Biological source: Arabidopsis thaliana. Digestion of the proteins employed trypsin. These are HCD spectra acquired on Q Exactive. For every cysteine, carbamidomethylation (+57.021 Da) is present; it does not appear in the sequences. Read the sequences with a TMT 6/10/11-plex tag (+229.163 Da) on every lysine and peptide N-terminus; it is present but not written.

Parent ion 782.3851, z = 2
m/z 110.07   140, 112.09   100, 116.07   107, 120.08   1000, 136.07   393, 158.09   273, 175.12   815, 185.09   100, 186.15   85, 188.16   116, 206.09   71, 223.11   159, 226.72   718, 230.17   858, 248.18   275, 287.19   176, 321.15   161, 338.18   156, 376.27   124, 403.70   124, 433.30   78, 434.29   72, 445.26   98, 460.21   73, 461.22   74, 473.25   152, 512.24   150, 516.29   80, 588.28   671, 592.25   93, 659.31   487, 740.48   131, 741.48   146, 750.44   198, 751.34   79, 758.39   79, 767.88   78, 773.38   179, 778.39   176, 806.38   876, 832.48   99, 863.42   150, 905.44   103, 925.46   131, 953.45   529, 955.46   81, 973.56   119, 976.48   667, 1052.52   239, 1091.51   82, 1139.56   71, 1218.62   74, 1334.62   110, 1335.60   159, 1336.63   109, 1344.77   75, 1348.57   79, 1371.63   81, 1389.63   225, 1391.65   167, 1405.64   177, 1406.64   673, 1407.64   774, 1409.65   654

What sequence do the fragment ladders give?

The neutral mass is 1562.756 Da for the 2+ precursor at m/z 782.3851.

y ions: C-terminus first, starting mass water plus a proton (19.018):
y1 175.12: +156.10 = R
y2 338.18: +163.06 = Y
y4 512.24: +174.06 = possibly S + S
y6 758.39: +246.15 = a gap that may be F + V (this step gives no order)
y7 905.44: +147.05 = F
y8 976.48: +71.04 = A
y9 1091.51: +115.03 = D
Last y ion to MH+: 472.25 = a gap that may be D + Q, or E + N, or G + W, after taking off the terminal +229.16 (this step gives no order)

The b ladder begins at 1.007 (a proton) and is read from the N-terminus:
b1 287.19: +286.18 = G with the terminal +229.16
b? 473.25: +186.06 = a gap that may be W, or A + D, or E + G (this step gives no order)
b? 588.28: +115.03 = D
b? 659.31: +71.03 = A
b? 806.38: +147.07 = F
b? 953.45: +147.07 = F
b? 1052.52: +99.07 = V
b? 1139.56: +87.04 = S
Last b -> MH+ - H2O (whole peptide): 406.19 = a gap (residues unknown)

Joining the ladders at b 1139.56 and y 338.18: 87.03 = S

That gives G<gap 186.06>DAFFVSSYR; these steps do not settle the rest.

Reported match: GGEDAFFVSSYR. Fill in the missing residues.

186.06: GE, 186.064 by calculation
Whole peptide: calculated 1562.757 Da, measured 1562.756.

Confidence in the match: high
Peak identities: imm(R-NH3) (112.09), imm(F) (120.08), imm(Y) (136.07), y1-NH3 (158.09), y1 (175.12), whole tag (230.17), b1 (287.19), y2-NH3 (321.15), y2 (338.18), a3 (445.26), b3 (473.25), y4 (512.24), b4 (588.28), b5 (659.31), y6 (758.39), prec-H2O^2+ (773.38), a6 (778.39), b6 (806.38), y7 (905.44), a7 (925.46), b7 (953.45), y8 (976.48), b8 (1052.52), y9 (1091.51), b9 (1139.56), b11-H2O (1371.63), b11 (1389.63)